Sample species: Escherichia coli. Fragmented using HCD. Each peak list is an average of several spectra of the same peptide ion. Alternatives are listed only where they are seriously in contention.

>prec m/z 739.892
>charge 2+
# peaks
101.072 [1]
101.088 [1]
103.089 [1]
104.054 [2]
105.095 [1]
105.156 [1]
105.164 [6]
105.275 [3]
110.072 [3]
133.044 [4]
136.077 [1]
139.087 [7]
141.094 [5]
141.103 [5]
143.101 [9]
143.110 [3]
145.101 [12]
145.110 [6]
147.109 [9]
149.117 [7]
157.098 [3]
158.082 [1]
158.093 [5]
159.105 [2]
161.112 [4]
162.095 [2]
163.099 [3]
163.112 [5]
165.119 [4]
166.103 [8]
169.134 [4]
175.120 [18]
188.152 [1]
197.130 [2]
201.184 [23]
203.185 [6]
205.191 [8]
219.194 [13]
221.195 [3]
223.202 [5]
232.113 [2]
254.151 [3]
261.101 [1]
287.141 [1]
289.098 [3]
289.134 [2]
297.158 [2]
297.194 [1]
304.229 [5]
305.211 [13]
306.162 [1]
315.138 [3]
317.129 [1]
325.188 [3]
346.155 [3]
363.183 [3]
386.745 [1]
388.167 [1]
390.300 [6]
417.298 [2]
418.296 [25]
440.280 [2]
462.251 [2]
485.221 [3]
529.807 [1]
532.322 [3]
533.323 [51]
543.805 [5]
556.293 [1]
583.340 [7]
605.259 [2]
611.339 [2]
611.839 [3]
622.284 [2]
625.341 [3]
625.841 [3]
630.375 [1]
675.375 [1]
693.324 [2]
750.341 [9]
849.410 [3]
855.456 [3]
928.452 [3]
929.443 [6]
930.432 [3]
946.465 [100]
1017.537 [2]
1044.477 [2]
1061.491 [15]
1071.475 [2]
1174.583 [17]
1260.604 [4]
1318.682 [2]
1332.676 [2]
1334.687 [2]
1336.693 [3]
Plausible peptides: {"[+304.2054]-IDPVGAC[+57.0215]VGMR": "99%"}
PTMs: an iTRAQ 8-plex tag on the N-terminus and carbamidomethylation on C7
Formula: C55[13C]7H107N18[15N]O18S2
Monoisotopic mass: 1477.7688 Da
Intensity explained: 54%
Backbone bonds with an ion: 10 of 10
Residues whose order the peaks leave open: none
Peak identities: 104.05 = immonium M, 133.04 = immonium C(cam), 157.10 = int(VG), 158.09 = y1-17, 169.13 = int(PV-28), 175.12 = y1, 197.13 = int(PV), 254.15 = int(PVG), 289.10 = int(GAC[+57.0215]), 289.13 = y2-17, 305.21 = tag ion, 306.16 = y2, 317.13 = int(C[+57.0215]VG), 325.19 = int(PVGA), 346.16 = y3-17, 363.18 = y3, 388.17 = int(VGAC[+57.0215]), 390.30 = a1, 418.30 = b1, 462.25 = y4, 485.22 = int(PVGAC[+57.0215]), 533.32 = b2, 605.26 = y5-17, 622.28 = y5, 630.38 = b3, 693.32 = y6, 750.34 = y7, 849.41 = y8, 929.44 = y9-17, 930.43 = y9-17 isotope, 946.47 = y9, 1017.54 = b7, 1061.49 = y10